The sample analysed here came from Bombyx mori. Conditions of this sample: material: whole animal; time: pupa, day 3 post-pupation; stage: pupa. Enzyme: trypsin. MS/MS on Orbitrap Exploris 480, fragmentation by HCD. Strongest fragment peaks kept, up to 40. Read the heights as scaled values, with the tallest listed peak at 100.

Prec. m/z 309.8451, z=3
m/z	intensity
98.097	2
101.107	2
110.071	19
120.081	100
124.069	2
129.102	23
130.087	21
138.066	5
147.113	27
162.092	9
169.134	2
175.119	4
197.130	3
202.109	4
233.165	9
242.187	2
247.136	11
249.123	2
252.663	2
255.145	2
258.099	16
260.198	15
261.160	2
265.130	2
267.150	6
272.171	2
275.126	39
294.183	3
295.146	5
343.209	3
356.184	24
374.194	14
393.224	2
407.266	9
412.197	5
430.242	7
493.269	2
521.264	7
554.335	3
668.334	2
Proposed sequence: HHVFFLK
How sure: almost certain
Formula: C47H66N12O8
Monoisotopic mass: 926.5127 Da
Precursor mass error: +0.9 ppm
Matched intensity: 80%
Bond coverage: 5 of 6
Order taken from the database: none
Ion assignments: 101.107 (immonium K), 110.071 (immonium H), 120.081 (immonium F), 129.102 (y1-H2O), 130.087 (y1-NH3), 138.066 (b2++), 147.113 (y1), 233.165 (FL-CO internal), 242.187 (y2-H2O), 260.198 (y2), 261.160 (FL internal), 267.150 (FF-CO internal), 275.126 (b2), 295.146 (FF internal), 356.184 (b3-H2O), 374.194 (b3), 407.266 (y3), 493.269 (a4), 521.264 (b4), 554.335 (y4), 668.334 (b5)